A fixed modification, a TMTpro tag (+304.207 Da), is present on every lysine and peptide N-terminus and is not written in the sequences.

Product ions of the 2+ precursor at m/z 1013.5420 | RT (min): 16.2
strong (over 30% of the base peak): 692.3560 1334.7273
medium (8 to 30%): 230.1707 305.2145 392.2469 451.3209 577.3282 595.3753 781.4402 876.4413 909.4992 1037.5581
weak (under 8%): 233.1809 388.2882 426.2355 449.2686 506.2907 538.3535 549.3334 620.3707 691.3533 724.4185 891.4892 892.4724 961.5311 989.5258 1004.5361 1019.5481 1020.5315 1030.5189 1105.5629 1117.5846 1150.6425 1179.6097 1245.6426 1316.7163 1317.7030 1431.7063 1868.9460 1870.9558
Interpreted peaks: 305.2145 (whole tag), 392.2469 (b1), 426.2355 (internal PSLQ), 449.2686 (b2), 451.3209 (y1), 506.2907 (b3), 538.3535 (y2), 549.3334 (a4), 577.3282 (b4), 595.3753 (y3), 692.3560 (b5), 724.4185 (y4), 781.4402 (y5), 876.4413 (b7), 891.4892 (y6-H2O), 892.4724 (y6-NH3), 909.4992 (y6), 961.5311 (a8), 989.5258 (b8), 1004.5361 (precursor-H2O++), 1019.5481 (y7-H2O), 1020.5315 (y7-NH3), 1037.5581 (y7), 1117.5846 (b9), 1150.6425 (y8), 1245.6426 (b10), 1316.7163 (y10-H2O), 1317.7030 (y10-NH3), 1334.7273 (y10), 1431.7063 (b12)
Candidate sequences:
1. SGGADPSLQQGEGSK: 0.99
Modified residues: only the fixed ones
Formula: C72[13C]14H142N20[15N]4O31
Error: +3.5 ppm
Cleavages seen: 13 of 14
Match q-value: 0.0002
Neutral mass: 2025.069 Da
Residues whose order the peaks leave open: P6-S7

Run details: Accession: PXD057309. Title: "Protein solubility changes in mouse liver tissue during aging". Organism of origin: Mus musculus. Protease for the digest: trypsin. Mass spectrometer Orbitrap Exploris 480, fragmentation HCD.